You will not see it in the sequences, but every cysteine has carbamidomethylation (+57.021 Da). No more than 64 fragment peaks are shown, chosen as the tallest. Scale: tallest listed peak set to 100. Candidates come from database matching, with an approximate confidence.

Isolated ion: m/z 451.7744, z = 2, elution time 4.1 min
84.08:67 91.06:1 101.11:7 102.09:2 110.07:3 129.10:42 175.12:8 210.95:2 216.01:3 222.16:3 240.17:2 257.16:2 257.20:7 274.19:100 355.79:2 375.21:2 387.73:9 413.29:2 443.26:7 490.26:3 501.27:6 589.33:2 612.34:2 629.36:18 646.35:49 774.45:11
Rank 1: KKGVTDVR
Certainty: firm
Mods: none | Elemental formula: C38H71N13O12 | Share of listed intensity explained: 82% | Cleavages seen: 6 of 7 | Source protein: High-affinity branched chain amino acid ABC transporter, amino acid-binding protein (FRAAL0792, Q0RSK1) | Species: Frankia alni
Marked peaks: 84.08 (imm K-NH3) | 101.11 (a1) | 175.12 (y1) | 240.17 (b2-NH3) | 257.16 (y2-NH3) | 257.20 (b2) | 274.19 (y2) | 387.73 (y7 2+) | 413.29 (b4) | 443.26 (precursor-NH3 2+) | 490.26 (y4) | 589.33 (y5) | 629.36 (b6) | 646.35 (y6) | 774.45 (y7)

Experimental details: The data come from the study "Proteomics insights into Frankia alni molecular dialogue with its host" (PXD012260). Origin (species): Frankia alni ACN14a. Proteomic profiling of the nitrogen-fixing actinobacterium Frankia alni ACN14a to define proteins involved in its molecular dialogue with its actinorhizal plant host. Conditions of this sample: strain: ACN14a. The sample was digested using trypsin. Mass spectrometer: Q Exactive.